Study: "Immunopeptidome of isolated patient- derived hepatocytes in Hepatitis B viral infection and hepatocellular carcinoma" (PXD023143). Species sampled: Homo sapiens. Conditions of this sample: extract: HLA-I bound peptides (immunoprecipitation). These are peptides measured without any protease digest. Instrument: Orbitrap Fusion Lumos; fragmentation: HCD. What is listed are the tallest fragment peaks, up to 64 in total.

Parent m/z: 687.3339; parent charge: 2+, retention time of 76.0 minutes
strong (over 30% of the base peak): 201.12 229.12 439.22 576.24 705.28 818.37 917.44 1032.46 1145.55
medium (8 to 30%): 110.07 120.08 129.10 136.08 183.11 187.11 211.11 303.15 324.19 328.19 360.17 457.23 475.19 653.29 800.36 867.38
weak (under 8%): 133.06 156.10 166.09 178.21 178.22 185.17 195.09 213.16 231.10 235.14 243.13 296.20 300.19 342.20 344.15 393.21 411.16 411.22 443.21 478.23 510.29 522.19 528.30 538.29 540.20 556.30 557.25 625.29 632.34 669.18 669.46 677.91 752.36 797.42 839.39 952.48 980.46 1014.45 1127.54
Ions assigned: 110.07 immonium H | 120.08 immonium F | 166.09 y1 | 185.17 internal VI-CO | 195.09 internal GH | 201.12 a2 | 211.11 b2-H2O | 213.16 internal VI | 229.12 b2 | 231.10 internal ET | 243.13 internal LE | 303.15 y2 | 324.19 b3-H2O | 328.19 internal VID | 342.20 b3 | 360.17 y3 | 411.16 internal TDGH | 439.22 b4-H2O | 457.23 b4 | 475.19 y4 | 528.30 a5 | 538.29 b5-H2O | 556.30 b5 | 576.24 y5 | 705.28 y6 | 800.36 y7-H2O | 818.37 y7 | 917.44 y8 | 1014.45 y9-H2O | 1032.46 y9 | 1127.54 y10-H2O | 1145.55 y10
Putative peptide: EVIDVLETDGHF 0.99
Modified residues: none
Mass error: +1.6 ppm
Bond coverage: 10 of 11
Protein match: Nucleobindin-1 (NUCB1, Q02818)
Protein's organism: Homo sapiens